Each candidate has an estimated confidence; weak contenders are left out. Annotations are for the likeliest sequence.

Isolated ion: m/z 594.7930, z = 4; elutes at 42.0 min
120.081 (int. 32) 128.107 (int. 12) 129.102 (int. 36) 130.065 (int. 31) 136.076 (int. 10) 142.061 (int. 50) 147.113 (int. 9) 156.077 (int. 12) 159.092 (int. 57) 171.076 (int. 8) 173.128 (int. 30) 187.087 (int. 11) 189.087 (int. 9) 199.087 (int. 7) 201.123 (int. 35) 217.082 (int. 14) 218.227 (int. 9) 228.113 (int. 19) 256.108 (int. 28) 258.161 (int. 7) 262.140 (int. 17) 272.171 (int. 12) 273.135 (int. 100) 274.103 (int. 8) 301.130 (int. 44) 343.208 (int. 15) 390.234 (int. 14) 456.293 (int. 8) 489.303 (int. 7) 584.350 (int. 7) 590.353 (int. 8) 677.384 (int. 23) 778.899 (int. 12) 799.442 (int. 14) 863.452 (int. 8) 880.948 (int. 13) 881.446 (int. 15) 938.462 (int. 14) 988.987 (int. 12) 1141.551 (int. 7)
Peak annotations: 120.08 = F immonium, 129.10 = y1-18, 136.08 = Y immonium, 147.11 = y1, 159.09 = W immonium, 171.08 = internal-ST-18, 173.13 = internal-VT-28, 189.09 = internal-ST, 201.12 = internal-VT, 217.08 = internal-TD, 262.14 = y2, 273.14 = a2, 274.10 = internal-TDG, 301.13 = b2, 390.23 = y3, 489.30 = y4, 590.35 = y5, 677.38 = y6, 778.90 = y13^2, 863.45 = y7, 880.95 = y15^2, 881.45 = y15^2 isotope, 938.46 = y16^2, 988.99 = y17^2, 1141.55 = y9
Putative peptide: [Carbamidomethyl]-GWVTDGFSSLKDYWSTVKDK
Match confidence: 70%
Neutral mass: 2375.143 Da

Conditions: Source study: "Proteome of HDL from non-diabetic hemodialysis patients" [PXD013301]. The sample analysed here came from Homo sapiens. Proteins were subjected to digestion with trypsin. Run on Q Exactive.